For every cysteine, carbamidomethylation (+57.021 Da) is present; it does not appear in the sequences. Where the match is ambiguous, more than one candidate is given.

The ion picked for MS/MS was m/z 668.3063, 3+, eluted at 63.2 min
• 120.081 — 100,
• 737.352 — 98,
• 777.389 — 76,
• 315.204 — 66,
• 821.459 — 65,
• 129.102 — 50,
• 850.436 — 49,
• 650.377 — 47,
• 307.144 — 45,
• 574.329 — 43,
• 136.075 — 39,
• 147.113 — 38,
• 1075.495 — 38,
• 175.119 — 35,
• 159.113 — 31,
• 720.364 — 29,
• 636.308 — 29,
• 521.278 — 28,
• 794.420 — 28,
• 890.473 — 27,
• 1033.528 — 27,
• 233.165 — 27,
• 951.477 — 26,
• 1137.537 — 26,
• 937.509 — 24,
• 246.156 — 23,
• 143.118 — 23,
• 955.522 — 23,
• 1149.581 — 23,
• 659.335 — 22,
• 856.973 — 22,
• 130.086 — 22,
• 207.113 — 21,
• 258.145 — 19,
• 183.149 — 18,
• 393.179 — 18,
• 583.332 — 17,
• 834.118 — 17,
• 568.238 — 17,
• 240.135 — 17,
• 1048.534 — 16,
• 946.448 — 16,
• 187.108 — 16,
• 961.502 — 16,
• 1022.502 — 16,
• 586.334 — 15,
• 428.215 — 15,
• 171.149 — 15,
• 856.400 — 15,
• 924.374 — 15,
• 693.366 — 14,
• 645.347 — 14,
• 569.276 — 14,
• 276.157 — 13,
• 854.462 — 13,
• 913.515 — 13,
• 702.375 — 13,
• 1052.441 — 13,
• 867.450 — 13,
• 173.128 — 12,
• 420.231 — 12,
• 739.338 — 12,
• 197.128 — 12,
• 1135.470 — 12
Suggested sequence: GSFSFHGGM(ox)QTLTDTLCK (confidence 0.99)
Modified residues: oxidation on M9 | Theoretical neutral mass: 2001.8924 Da | Mass error: +2.3 ppm | Explained intensity: 34% | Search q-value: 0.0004 | Order not shown by the fragments: G1-F3, S4-F5, H6-M9
Peak identities: 120.081 is immonium F | 737.352 is y6 | 129.102 is y1-H2O | 850.436 is y7 | 307.144 is y2 | 147.113 is y1 | 636.308 is y5 | 521.278 is y4 | 951.477 is y8 | 130.086 is y1-NH3 | 568.238 is b11-H2O 2+ | 856.400 is y15 2+ | 924.374 is b9 | 1052.441 is b10 | 420.231 is y3 | 739.338 is y13 2+ | 1135.470 is b11-H2O

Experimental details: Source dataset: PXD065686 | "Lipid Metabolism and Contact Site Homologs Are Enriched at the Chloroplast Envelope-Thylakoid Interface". The sample material stems from Lathyrus oleraceus. Sample details: material: chloroplast membrane fraction; extract: sucrose gradient membrane fraction, in-gel tryptic digest. Proteins were proteolysed with trypsin. Instrument = Orbitrap Eclipse.